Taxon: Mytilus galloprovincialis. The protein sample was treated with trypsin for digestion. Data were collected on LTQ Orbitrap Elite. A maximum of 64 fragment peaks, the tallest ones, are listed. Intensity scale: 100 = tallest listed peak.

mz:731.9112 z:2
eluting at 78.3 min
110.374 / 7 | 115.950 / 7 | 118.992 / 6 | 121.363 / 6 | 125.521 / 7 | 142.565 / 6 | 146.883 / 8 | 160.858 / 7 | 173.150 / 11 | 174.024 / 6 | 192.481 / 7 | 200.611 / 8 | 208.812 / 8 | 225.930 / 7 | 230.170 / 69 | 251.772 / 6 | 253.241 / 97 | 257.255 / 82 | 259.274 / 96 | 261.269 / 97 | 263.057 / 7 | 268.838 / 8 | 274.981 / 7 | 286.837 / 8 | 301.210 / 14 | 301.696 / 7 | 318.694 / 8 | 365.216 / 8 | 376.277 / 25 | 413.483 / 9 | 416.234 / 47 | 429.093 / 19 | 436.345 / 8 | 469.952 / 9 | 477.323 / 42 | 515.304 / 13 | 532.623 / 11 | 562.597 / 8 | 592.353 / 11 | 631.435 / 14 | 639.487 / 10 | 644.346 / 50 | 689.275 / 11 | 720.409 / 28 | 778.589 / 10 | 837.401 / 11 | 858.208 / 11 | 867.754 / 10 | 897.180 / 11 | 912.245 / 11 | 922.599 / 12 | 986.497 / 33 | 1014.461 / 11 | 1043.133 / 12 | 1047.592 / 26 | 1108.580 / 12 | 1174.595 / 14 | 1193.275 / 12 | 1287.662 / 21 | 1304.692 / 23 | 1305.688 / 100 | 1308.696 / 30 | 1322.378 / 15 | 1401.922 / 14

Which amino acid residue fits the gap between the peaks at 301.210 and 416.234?
Delta = 115.024; match: aspartate (D) (residue mass 115.027).

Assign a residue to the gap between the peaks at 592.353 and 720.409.
A residue mass of 128.059, that of glutamine (Q), matches the observed gap of 128.056.

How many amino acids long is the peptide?
Number of residues: 9.

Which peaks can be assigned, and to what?
376.277 is y1 | 477.323 is y2 | 592.353 is y3 | 720.409 is y4 | 1047.592 is y7 | 301.210 is b1 | 416.234 is b2 | 515.304 is b3 | 644.346 is b4 | 986.497 is b7 | 230.170 is cleaved tag

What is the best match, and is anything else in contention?
1) [TMT6plex]-ADVEVQDTK[TMT6plex] 99%